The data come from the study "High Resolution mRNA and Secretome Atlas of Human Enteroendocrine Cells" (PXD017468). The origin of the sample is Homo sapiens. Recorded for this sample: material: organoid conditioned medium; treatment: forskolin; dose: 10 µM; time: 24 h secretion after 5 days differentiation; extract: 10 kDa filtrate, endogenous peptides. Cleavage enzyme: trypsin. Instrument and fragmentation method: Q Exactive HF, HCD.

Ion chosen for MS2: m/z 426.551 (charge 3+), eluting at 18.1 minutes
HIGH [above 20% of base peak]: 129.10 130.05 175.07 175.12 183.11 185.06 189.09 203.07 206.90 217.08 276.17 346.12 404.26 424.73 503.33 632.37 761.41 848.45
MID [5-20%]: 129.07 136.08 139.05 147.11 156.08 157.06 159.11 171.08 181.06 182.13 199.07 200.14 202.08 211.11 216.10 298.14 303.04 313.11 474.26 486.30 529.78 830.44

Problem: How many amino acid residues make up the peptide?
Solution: Length: 11 residues.

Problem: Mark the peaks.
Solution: 175.12 [y1 +R]; 276.17 [y2 +T]; 404.26 [y3 +K]; 503.33 [y4 +V]; 632.37 [y5 +E]; 761.41 [y6 +E]; 848.45 [y7 +S]; 424.73 [y7^2+]; 474.26 [y8^2+ +V]; 203.07 [b2 +DS]; 486.30 [y4-NH3]; 830.44 [y7-H2O]; 529.78 [y9-NH3^2+]; 185.06 [b2-H2O]; 313.11 [b3-H2O]; 175.07 [a2]; 189.09 [int SE-CO]; 199.07 [int SE-H2O]; 216.10 [int SQ]; 217.08 [int SE]; 346.12 [int SEE]

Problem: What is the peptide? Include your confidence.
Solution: DSQVSEEVKTR [very strong]

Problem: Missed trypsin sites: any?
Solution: The count is 1, after K9.